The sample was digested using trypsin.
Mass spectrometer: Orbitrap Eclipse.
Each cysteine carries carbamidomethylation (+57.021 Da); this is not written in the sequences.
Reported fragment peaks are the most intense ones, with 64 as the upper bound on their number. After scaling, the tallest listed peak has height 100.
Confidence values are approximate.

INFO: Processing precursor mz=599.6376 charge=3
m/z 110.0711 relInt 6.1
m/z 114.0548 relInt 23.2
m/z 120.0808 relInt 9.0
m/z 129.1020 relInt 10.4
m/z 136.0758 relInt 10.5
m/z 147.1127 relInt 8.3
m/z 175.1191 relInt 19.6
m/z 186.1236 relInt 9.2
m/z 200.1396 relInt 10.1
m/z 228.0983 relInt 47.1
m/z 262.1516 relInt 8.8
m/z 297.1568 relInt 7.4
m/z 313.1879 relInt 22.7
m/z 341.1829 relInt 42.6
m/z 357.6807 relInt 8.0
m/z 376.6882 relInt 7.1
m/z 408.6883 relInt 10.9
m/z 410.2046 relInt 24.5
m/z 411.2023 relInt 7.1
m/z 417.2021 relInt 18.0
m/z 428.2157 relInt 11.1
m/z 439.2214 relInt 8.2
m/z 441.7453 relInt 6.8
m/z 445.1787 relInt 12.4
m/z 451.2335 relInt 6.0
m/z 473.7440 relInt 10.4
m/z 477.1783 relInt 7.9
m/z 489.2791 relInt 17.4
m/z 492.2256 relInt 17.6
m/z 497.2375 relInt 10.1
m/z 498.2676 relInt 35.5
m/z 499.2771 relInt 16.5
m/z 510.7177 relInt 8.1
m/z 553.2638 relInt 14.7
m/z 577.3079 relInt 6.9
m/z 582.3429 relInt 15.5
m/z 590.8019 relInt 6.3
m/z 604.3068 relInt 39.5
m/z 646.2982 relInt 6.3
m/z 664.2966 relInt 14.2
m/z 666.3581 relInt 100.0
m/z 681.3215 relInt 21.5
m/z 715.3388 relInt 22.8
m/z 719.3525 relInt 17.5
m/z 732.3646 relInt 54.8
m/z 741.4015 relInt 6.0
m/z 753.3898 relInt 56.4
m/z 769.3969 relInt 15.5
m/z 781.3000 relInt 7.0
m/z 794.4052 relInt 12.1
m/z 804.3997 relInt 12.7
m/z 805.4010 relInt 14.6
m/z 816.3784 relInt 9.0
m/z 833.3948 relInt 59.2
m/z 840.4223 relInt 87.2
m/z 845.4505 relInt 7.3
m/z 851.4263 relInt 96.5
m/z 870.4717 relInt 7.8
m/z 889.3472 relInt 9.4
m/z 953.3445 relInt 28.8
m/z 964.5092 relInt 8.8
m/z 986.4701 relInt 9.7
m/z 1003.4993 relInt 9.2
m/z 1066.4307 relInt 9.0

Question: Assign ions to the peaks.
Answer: 147.1127 -> y(1), 439.2214 -> y(3), 553.2638 -> y(4), 681.3215 -> y(5), 794.4052 -> y(6), 851.4263 -> y(7), 964.5092 -> y(8), 492.2256 -> b(4), 719.3525 -> b(6), 833.3948 -> b(7), 417.2021 -> b(7)²⁺, 473.7440 -> b(8)²⁺, 1003.4993 -> b(9), 129.1020 -> y(1)-H2O, 664.2966 -> y(5)-NH3, 769.3969 -> b(7)-CH4SO, 408.6883 -> b(7)-NH3²⁺, 986.4701 -> b(9)-NH3, 805.4010 -> a(7), 136.0758 -> imm Y

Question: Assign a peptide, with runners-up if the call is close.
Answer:
#1 TRSM[+15.9949]LNNLGLQNYEK | 99%
Another precursor seems to contribute: FGHYEM[+15.9949]DGLQDNLSR [z=3] - 175.1191 -> y(1), 262.1516 -> y(2), 489.2791 -> y(4), 604.3068 -> y(5), 732.3646 -> y(6), 781.3000 -> b(6), 845.4505 -> y(7), 953.3445 -> b(8), 1066.4307 -> b(9)